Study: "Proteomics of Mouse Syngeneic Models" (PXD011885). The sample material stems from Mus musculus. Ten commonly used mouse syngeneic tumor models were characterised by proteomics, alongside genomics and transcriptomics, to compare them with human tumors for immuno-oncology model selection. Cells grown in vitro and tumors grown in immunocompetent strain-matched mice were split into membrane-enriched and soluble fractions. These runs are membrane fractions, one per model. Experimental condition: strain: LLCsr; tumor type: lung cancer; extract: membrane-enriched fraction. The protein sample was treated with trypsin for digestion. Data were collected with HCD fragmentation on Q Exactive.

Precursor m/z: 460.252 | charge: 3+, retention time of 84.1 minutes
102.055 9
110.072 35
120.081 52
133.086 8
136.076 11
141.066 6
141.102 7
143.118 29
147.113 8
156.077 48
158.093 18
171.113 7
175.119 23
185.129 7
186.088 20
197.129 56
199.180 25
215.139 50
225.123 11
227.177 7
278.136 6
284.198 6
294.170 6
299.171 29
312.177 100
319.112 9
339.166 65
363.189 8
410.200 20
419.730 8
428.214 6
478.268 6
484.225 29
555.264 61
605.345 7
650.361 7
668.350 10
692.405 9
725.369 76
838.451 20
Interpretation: ELNALIGLAGDHR (confidence 0.99)
Modifications: none
Matched intensity: 75%
Bonds covered: 8 of 12
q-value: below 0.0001
Taxon: Mus musculus
Measured neutral mass: 1377.734 Da
Residues the ladder does not order: E1-A4, G10-D11
Explained peaks:
mz,ion
102.055,a1
110.072,Imm-H
143.118,internal-IG-28
158.093,y1-17
171.113,internal-IG
175.119,y1
185.129,internal-AL
186.088,internal-NA
199.180,internal-LI-28
215.139,a2
225.123,b2-18
227.177,internal-LI
278.136,y5(2+)
284.198,internal-LIG
294.170,y2-18
299.171,internal-LNA
312.177,y2
339.166,b3-18
363.189,y7(2+)
410.200,b4-18
419.730,y8(2+)
428.214,b4
484.225,y4
555.264,y5
668.350,y6
725.369,y7
838.451,y8